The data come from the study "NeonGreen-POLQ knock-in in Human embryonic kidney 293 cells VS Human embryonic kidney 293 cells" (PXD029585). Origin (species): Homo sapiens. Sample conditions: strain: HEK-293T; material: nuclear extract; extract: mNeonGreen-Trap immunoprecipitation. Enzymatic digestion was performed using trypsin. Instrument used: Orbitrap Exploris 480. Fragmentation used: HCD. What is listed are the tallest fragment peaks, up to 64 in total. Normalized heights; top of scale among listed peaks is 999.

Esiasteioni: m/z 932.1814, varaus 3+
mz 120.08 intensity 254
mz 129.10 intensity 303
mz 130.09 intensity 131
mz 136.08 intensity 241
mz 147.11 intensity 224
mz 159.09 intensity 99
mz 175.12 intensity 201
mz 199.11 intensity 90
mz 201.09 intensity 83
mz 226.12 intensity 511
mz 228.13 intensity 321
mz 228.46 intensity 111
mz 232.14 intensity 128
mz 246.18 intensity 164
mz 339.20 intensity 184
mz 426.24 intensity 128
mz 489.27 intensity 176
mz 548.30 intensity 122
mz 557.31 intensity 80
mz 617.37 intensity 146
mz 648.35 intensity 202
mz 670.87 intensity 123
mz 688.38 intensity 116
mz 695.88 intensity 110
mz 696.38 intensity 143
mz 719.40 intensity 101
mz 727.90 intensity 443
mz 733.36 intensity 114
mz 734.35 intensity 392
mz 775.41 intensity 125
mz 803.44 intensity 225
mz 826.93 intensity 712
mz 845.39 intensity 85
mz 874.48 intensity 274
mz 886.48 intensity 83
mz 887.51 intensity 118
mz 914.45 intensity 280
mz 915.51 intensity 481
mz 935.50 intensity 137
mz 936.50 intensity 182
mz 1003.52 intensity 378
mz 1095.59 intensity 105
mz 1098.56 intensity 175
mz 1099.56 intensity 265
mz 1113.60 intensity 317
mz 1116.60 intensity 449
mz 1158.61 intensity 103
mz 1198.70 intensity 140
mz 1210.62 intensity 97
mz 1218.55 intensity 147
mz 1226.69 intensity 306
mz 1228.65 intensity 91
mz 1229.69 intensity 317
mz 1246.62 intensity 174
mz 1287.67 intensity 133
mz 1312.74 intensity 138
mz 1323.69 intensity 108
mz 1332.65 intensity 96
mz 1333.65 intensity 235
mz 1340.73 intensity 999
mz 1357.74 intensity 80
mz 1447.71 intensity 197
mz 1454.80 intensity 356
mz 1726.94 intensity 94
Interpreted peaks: [(147.11, "y1"), (246.18, "y2"), (489.27, "y4"), (617.37, "y5"), (803.44, "y6"), (874.48, "y7"), (1003.52, "y8"), (1116.60, "y9"), (1229.69, "y10"), (1357.74, "y11"), (1454.80, "y12"), (727.90, "y12^2"), (228.13, "b2"), (648.35, "b5"), (915.51, "b8"), (1113.60, "b10"), (557.31, "b10^2"), (1226.69, "b11"), (1340.73, "b12"), (670.87, "b12^2"), (719.40, "b13^2"), (129.10, "y1-18"), (130.09, "y1-17"), (1095.59, "b10-18"), (548.30, "b10-18^2"), (887.51, "b16-18^2"), (1198.70, "a11"), (1312.74, "a12"), (199.11, "int. PT"), (201.09, "int. EA"), (226.12, "int. PQ"), (339.20, "int. PQL"), (426.24, "int. PTLN"), (136.08, "immonium Y"), (159.09, "immonium W")]
Hits:
* LNYTRPGLPTLNPQLLEAWKNEVK, probability 99%
Modifications: none
Formula: C128H204N34O36
Monoisotopic mass: 2793.5177 Da
Intensity explained: 63%
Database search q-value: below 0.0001
Organism: Homo sapiens
Precursor neutral mass: 2793.522 Da
Order not fixed by the main ion series: L1-N2, Y3-R5, P6-L8, P9-T10, N21-E22